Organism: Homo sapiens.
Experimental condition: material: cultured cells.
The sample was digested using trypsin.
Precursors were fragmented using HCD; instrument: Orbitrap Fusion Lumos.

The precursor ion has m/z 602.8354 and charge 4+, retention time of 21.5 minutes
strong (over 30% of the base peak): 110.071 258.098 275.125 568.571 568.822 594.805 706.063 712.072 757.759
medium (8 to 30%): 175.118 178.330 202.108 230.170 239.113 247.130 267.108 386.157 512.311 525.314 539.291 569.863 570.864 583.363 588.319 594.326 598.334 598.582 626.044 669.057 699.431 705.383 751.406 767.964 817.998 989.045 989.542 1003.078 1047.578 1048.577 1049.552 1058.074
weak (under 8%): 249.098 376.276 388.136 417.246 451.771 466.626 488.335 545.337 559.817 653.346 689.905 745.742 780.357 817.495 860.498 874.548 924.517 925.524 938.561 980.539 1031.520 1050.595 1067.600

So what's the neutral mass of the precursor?
2407.312 Da, found by subtracting 1.00728 from the m/z and multiplying the difference by 4.

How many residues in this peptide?
Residue count: 15.

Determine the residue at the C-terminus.
Arginine, symbol R.

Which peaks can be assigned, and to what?
y(1)+ +R at 175.118, y(3)+ +IE at 417.246, y(7)++ at 699.431, y(7)+++ at 466.626, y(8)++ +H at 767.964, y(8)+++ at 512.311, y(9)++ +V at 817.495, y(9)+++ at 545.337, y(11)++ +EI at 938.561, y(11)+++ at 626.044, y(12)++ +E at 1003.078, y(12)+++ at 669.057, y(13)++ +E at 1067.600, y(13)+++ at 712.072, y(14)+++ +H at 757.759, y(14)++++ at 568.571, b(2)+ +HH at 275.125, b(4)++ +EE at 267.108, b(3)-H2O+ at 386.157, a(2)+ at 247.130, parent-H2O++++ at 598.334, parent-NH3++++ at 598.582, int. EEE at 388.136, immonium H at 110.071, intact tag at 230.170, y(14)++++ isotope at 568.822, y(9)++ isotope at 817.998

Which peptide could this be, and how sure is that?
HHEEEIVHHK[TMT6plex]K[TMT6plex]EIER, probability 99%